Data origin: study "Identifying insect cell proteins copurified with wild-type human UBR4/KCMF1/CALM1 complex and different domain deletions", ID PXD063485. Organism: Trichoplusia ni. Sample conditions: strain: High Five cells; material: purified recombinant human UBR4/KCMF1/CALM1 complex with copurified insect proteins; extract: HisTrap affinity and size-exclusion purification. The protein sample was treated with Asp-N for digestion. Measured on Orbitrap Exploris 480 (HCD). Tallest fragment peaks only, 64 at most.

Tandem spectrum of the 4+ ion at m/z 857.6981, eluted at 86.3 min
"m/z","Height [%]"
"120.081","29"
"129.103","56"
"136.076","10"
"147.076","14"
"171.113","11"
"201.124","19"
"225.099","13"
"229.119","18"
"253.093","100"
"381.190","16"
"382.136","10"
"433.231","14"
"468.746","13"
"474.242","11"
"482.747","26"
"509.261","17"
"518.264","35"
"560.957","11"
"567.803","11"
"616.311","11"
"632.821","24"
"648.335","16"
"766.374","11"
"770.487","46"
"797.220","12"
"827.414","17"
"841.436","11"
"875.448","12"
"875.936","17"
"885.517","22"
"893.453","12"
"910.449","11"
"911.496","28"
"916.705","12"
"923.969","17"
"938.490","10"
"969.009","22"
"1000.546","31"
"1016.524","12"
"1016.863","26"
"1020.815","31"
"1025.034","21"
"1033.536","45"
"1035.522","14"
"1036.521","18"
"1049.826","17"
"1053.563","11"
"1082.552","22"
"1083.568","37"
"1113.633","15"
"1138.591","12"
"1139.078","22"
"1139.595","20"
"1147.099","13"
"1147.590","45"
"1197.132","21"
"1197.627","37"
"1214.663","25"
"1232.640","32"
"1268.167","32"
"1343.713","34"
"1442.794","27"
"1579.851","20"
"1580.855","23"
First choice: DHKPTNTVAAVEVEN[+0.9840]NKHVETLDDGQLRALL [likely]; DHKPTNTVAAVEVENN[+0.9840]KHVETLDDGQLRALL [unlikely]
Localization is not certain.
Precursor neutral mass: 3426.763 Da
Fragment matches for the leading candidate: int VA at 171.11; int TV at 201.12; a2 at 225.10; int VE at 229.12; b2 at 253.09; b3 at 381.19; b9-NH3^2 at 474.24; b9^2 at 482.75; b10-H2O^2 at 509.26; b10^2 at 518.26; b11^2 at 567.80; y7 at 770.49; b8-H2O at 875.45; y8 at 885.52; b8 at 893.45; y16^2 at 911.50; y17^2 at 969.01; y9 at 1000.55; y28^3 at 1016.52; y28^3+i at 1016.86; y18-NH3^2 at 1025.03; y18^2 at 1033.54; b10 at 1035.52; y10 at 1113.63; y20-H2O^2 at 1138.59; y20-NH3^2 at 1139.08; y20^2 at 1147.59; y21^2 at 1197.13; y11-NH3 at 1197.63; y11 at 1214.66; y22^2 at 1232.64; y23^2 at 1268.17; y12 at 1343.71; y13 at 1442.79; y14 at 1579.85; y14+i at 1580.86